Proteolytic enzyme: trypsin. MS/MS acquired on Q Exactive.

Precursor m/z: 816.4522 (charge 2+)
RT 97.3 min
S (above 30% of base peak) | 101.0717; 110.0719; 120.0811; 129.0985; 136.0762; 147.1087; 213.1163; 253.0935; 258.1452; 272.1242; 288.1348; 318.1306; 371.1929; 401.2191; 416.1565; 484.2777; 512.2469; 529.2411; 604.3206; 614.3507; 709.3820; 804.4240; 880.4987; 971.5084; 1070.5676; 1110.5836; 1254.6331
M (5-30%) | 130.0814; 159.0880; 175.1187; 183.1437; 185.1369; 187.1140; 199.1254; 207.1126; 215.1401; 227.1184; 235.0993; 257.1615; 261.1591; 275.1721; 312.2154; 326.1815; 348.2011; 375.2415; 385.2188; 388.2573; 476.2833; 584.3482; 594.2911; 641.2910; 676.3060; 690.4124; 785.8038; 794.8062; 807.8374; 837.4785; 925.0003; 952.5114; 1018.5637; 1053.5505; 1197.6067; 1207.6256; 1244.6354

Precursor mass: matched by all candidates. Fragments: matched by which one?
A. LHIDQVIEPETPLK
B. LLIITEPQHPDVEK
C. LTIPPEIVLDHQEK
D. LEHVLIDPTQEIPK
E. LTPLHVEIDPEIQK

Answer: E (LTPLHVEIDPEIQK).

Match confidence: 0.99
Peaks accounted for:
101.0717 → immonium Q
110.0719 → immonium H
215.1401 → b_2
257.1615 → y_2-H2O
258.1452 → y_2-NH3
275.1721 → y_2
348.2011 → int. PLH
371.1929 → int. EIQ
388.2573 → y_3
604.3206 → y_10 2+
614.3507 → y_5
709.3820 → y_12 2+
971.5084 → y_8
1018.5637 → b_9
1053.5505 → y_9-NH3
1070.5676 → y_9
1207.6256 → y_10
1244.6354 → b_11